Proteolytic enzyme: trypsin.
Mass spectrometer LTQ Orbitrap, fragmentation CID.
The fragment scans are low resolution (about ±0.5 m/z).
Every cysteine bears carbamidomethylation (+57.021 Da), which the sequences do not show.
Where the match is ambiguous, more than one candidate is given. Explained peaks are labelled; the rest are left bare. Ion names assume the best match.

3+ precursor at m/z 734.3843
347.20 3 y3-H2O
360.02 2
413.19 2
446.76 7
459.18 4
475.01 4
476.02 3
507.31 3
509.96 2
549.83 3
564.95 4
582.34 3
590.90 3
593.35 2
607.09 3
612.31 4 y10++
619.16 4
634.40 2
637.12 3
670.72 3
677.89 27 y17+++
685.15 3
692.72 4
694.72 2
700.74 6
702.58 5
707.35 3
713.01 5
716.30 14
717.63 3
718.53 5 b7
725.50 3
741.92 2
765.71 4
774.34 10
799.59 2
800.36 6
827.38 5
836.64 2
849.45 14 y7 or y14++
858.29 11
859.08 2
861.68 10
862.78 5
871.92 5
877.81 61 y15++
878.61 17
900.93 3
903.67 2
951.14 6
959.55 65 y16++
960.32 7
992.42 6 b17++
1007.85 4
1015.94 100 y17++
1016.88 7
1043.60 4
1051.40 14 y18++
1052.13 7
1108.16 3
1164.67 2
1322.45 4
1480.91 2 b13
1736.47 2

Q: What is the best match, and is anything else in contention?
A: VALYGVDFLMQDKLNEFAK
Confidence in the match: 99%

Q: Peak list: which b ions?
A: b7, b13 and b17.

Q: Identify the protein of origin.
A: Formate acetyltransferase (C8U37_10827, A0A2T5IKY9), residues 177 to 195.

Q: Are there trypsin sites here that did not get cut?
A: 1 in total, after K13.

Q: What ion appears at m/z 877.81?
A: You are looking at y15++ at m/z 877.81, which corresponds to the last 15 residues (GVDFLMQDKLNEFAK), charge 2+.